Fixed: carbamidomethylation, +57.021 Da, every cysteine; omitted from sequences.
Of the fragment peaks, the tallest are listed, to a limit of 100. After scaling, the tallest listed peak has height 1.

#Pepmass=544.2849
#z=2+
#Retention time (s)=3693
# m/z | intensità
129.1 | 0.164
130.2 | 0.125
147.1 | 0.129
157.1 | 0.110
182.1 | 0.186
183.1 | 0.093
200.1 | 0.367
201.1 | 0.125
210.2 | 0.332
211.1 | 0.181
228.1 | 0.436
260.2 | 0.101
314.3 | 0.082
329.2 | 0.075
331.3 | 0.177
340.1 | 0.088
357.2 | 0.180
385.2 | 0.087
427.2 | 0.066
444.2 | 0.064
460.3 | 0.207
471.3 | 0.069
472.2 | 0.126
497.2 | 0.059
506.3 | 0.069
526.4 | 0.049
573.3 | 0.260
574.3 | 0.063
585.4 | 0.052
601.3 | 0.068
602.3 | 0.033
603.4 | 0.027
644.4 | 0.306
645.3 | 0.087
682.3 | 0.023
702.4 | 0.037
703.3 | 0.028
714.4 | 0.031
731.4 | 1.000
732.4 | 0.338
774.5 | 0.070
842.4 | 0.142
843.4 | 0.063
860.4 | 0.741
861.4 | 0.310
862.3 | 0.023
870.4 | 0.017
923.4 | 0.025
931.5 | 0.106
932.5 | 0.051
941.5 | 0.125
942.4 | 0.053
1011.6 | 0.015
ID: (ac)-NAESAIEALK (60%); or none of these (40%)
Measured neutral mass: 1086.555 Da
Assignments:
129.1  y(1)-H2O or a(1)
147.1  y(1)
157.1  b(1)
200.1  a(2)
210.2  b(2)-H2O
228.1  b(2)
260.2  y(2)
329.2  a(3)
331.3  y(3)
340.1  b(3)-NH3
357.2  b(3)
427.2  b(4)-NH3
444.2  b(4)
460.3  y(4)
497.2  b(5)-H2O
573.3  y(5)
574.3  y(5) M+1
644.4  y(6)
645.3  y(6) M+1
714.4  y(7)-NH3
731.4  y(7)
732.4  y(7) M+1
842.4  y(8)-H2O
860.4  y(8)
861.4  y(8) M+1
923.4  b(9)-H2O
931.5  y(9)
932.5  y(9) M+1
941.5  b(9)
942.4  b(9) M+1

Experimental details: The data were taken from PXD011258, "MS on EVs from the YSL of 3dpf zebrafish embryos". Sampled organism(s): Danio rerio. Experimental condition: material: extracellular vesicles. The proteins were cleaved with trypsin. Instrument: LTQ Orbitrap, HCD. The fragment scans are low resolution (about ±0.5 m/z).